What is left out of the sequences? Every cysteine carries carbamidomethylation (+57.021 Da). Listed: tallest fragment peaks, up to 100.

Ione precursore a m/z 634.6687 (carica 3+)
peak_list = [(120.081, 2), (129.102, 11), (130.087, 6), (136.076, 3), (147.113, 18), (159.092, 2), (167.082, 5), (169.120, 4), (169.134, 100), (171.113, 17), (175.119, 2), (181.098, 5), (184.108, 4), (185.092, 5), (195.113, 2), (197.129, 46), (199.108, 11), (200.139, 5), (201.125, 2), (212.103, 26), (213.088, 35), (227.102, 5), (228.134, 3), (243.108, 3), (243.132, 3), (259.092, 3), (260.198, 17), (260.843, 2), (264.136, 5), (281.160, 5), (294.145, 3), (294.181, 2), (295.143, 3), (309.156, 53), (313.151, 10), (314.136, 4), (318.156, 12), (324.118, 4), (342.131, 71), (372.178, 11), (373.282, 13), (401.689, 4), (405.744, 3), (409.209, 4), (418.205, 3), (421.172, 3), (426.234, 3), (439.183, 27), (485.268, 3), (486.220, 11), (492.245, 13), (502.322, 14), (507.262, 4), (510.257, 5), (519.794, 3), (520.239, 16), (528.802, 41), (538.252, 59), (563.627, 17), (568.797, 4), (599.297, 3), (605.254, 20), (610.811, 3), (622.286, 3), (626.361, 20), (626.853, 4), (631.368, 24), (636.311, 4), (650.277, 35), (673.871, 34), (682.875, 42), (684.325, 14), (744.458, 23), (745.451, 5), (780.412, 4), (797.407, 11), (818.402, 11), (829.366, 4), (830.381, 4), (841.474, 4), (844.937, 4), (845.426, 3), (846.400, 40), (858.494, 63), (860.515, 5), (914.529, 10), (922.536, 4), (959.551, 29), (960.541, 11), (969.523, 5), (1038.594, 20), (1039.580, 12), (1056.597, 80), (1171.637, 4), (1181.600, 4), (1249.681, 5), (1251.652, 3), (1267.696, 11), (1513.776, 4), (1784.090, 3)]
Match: PVPDEPPNPTNIEEILK
ID confidence: high
Other possibilities: -
Mass error: +3.2 ppm
Explained intensity: 81%
Cleavages seen: 14 of 16
From protein: Tropomodulin-4 (TMOD4, Q9NZQ9)
Protein positions: 172-188
Species: Homo sapiens
Observed mass: 1900.984 Da
Order not shown by the fragments: P1-V2, P7-N8
Annotated peaks:
129.102: y1-H2O+
130.087: y1-NH3+
147.113: y1+
169.134: a2+
171.113: internal-PT-CO
181.098: internal-PT-H2O
184.108: internal-PN-CO
185.092: internal-PD-CO
195.113: internal-PP
197.129: b2+
199.108: internal-PT
200.139: internal-NI-CO
212.103: internal-PN
213.088: internal-PD
227.102: internal-EP
228.134: internal-NI
243.132: internal-IE
259.092: internal-EE
260.198: y2+
294.181: b3+
295.143: internal-NPT-H2O
309.156: internal-PPN
313.151: internal-NPT
324.118: internal-PDE-H2O
342.131: internal-PDE
372.178: internal-IEE
373.282: y3+
409.209: b4+
426.234: internal-PTNI
439.183: internal-PDEP
486.220: internal-NIEE
502.322: y4+
510.257: a5+
519.794: y9-H2O++
520.239: b5-H2O+
528.802: y9++
538.252: b5+
631.368: y5+
650.277: internal-PDEPPN
673.871: y12-H2O++
682.875: y12++
684.325: internal-PTNIEE
744.458: y6+
818.402: a8+
841.474: y7-NH3+
846.400: b8+
858.494: y7+
959.551: y8+
1038.594: y9-H2O+
1039.580: y9-NH3+
1056.597: y9+
1249.681: y11-H2O+
1267.696: y11+

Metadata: The sample was taken from Homo sapiens. The digest was prepared with trypsin. Tandem mass spectra were obtained by HCD.